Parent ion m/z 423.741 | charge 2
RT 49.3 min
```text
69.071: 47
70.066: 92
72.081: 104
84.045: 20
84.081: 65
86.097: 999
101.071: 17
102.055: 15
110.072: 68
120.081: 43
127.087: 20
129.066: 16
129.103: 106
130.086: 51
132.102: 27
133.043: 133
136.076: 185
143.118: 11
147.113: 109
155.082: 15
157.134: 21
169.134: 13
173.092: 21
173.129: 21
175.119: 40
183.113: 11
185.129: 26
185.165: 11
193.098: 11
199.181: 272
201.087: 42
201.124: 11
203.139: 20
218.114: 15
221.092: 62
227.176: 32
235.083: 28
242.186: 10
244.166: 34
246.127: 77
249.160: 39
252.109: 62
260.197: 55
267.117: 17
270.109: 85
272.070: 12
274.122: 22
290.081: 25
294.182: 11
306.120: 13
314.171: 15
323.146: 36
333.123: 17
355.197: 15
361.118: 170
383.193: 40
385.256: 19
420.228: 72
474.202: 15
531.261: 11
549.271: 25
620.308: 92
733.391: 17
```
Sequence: IIAEC[Carbamidomethyl]IK
Confidence: almost certain
Modifications: carbamidomethylation on C5; Molecular formula: C37H67N9O11S; Matched intensity: 67%; Backbone bonds with an ion: 6 of 6; Source protein: S-adenosylmethionine:tRNA ribosyltransferase-isomerase (queA, P65950); Position in protein: 115-121; Protein's organism: Staphylococcus aureus; Observed mass: 845.467 Da
Fragment matches:
84.045 → immonium E-H2O
84.081 → immonium K-NH3
86.097 → immonium L/I
102.055 → immonium E
129.103 → y1-H2O
130.086 → y1-NH3
133.043 → immonium C(cam)
147.113 → y1
157.134 → internal IA-CO
173.092 → internal AE-CO
185.129 → internal IA
199.181 → a2
201.087 → internal AE
227.176 → b2
242.186 → y2-H2O
246.127 → internal C[Carbamidomethyl]I-CO
260.197 → y2
272.070 → internal EC[Carbamidomethyl]-H2O
274.122 → internal C[Carbamidomethyl]I
290.081 → internal EC[Carbamidomethyl]
314.171 → internal IAE
361.118 → internal AEC[Carbamidomethyl]
420.228 → y3
474.202 → internal IAEC[Carbamidomethyl]
531.261 → y4-H2O
549.271 → y4
620.308 → y5
733.391 → y6

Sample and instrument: The sample analysed here came from Staphylococcus aureus. Conditions of this sample: strain: SA191REV (sequence type 239); material: cells; medium: LB. enzyme=trypsin. Mass spectrometer used: Q Exactive HF.